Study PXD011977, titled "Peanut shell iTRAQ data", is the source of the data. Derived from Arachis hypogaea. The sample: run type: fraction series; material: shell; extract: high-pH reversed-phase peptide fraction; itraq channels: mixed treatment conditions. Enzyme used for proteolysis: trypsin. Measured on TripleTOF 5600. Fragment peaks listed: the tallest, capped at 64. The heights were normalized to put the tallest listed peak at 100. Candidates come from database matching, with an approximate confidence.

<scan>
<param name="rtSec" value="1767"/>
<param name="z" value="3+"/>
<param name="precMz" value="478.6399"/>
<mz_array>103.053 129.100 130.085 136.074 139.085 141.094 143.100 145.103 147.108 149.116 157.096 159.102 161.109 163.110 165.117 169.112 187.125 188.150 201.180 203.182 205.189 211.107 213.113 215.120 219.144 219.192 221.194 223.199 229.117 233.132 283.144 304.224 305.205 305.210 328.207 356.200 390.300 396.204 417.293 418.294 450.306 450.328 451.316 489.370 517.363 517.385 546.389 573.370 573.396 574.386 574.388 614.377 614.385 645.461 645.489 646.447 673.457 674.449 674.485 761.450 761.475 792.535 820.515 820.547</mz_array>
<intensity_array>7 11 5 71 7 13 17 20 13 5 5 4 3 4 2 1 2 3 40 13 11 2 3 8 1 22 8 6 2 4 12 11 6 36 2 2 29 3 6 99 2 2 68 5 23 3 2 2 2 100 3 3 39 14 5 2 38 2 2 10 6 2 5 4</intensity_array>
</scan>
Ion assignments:
136.074	Y immonium
157.096	internal VG
305.210	tag ion
390.300	a1
418.294	b1
451.316	y1
489.370	a2
517.363	b2
546.389	a3
574.386	b3
614.385	y2
645.461	a4
673.457	b4
761.450	y3
820.515	b5
Call: (itraq8)-IVGVFYK(itraq8) (prob. 0.99)
Modified residues: an iTRAQ 8-plex tag on the N-terminus and an iTRAQ 8-plex tag on K7
Molecular formula: C56[13C]14H112N14[15N]2O15
Monoisotopic mass: 1432.8903 Da
Bonds covered: 6 of 6